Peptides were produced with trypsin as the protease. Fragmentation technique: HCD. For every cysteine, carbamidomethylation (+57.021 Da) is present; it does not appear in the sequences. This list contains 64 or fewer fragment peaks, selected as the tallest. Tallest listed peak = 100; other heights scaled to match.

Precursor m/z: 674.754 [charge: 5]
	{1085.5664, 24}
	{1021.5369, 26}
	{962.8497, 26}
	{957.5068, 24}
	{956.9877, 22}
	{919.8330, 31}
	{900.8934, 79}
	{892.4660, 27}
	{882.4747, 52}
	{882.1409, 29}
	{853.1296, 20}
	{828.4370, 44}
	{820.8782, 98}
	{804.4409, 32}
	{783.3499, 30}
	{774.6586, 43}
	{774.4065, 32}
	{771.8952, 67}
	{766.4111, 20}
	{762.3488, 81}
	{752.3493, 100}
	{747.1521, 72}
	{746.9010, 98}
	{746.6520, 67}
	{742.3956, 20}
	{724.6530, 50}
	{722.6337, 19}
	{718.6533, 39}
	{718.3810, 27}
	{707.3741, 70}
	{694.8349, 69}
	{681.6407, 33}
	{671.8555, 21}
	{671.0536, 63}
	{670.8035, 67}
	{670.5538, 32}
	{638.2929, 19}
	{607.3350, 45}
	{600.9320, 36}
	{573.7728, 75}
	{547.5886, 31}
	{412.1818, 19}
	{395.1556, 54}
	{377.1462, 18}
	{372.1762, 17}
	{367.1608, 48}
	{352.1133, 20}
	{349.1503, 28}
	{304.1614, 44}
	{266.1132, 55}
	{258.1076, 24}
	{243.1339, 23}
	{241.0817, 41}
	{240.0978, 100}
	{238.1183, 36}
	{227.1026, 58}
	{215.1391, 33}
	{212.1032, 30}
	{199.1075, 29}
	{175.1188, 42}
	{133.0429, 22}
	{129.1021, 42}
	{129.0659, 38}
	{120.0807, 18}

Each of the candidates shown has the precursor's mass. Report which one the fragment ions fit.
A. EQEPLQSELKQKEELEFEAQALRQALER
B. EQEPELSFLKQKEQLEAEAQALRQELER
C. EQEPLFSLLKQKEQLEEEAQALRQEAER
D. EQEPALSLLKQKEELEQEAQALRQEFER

Best fit: B
Ion matches (b and y): 5 for A, 15 for B, 4 for C and 4 for D.

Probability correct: 99%
Fragment assignments: b2-H2O = 240.0978, y12++ = 707.3741, y13++ = 771.8952, y22+++ isotope = 882.4747, y10++ = 607.3350, y2 = 304.1614, y14++ = 828.4370, y1 = 175.1188, b2-NH3 = 241.0817, y23+++ = 919.8330, y22+++ = 882.1409, y15++ = 892.4660, y24+++ = 962.8497, b2 = 258.1076, y16++ = 956.9877, y11++ = 671.8555, y21+++ = 853.1296, y19+++ = 766.4111, F immonium = 120.0807, int(ELE) = 372.1762